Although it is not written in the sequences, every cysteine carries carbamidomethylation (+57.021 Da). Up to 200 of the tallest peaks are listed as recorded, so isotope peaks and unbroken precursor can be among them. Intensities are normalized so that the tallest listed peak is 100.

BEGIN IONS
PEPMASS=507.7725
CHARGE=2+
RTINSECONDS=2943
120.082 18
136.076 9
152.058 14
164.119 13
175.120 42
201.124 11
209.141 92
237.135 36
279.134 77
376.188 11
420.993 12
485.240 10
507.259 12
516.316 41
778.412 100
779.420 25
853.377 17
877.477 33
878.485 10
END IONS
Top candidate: HVFDLLDR - 99%
Elemental formula: C46H71N13O13
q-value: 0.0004
Taxon: Brucella abortus
Labelled peaks:
| m/z | ion |
|---|---|
| 778.412 | y6 |
| 209.141 | a2 |
| 175.120 | y1 |
| 516.316 | y4 |
| 237.135 | b2 |
| 877.477 | y7 |
| 779.420 | y6 M+1 |
| 120.082 | imm F |
| 376.188 | internal-FDL |
| 878.485 | y7 M+1 |

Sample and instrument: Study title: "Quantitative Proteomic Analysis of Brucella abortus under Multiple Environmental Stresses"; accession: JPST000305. Taxon: Brucella abortus. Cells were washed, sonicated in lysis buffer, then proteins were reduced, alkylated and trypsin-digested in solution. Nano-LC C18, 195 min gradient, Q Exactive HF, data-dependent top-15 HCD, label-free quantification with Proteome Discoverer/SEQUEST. Sample conditions: strain: 104-M; material: cells. Digested with trypsin.